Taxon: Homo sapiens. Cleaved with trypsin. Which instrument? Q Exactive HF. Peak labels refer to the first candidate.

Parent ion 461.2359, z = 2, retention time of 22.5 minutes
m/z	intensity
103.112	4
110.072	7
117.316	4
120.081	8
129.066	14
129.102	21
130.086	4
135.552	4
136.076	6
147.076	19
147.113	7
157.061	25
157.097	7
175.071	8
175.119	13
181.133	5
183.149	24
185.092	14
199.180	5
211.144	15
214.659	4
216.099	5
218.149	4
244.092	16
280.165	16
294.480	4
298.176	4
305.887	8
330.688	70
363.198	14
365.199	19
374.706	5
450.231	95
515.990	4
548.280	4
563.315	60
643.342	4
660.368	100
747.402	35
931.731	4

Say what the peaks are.
175.119 = y1 +R, 363.198 = y3 +ST, 450.231 = y4 +S, 563.315 = y5 +L, 660.368 = y6 +P, 330.688 = y6^2, 747.402 = y7 +S, 175.071 = b2 +SS, 643.342 = y6-NH3, 365.199 = y7-H2O^2, 157.061 = b2-H2O, 244.092 = b3-H2O, 147.076 = a2, 157.097 = internal SP-CO, 183.149 = internal PL-CO, 185.092 = internal SP, 211.144 = internal PL, 280.165 = internal SPL-H2O, 298.176 = internal SPL

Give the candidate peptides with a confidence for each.
SSSPLSSTR [very strong]

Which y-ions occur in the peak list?
y1, y3, y4, y5, y6 and y7.

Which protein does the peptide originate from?
Endonuclease domain-containing 1 protein (ENDOD1, O94919), residues 301 to 309.

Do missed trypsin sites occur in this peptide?
No missed sites.

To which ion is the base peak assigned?
The ion at m/z 660.368 is y6, corresponding to the last 6 residues (PLSSTR), charge 1+.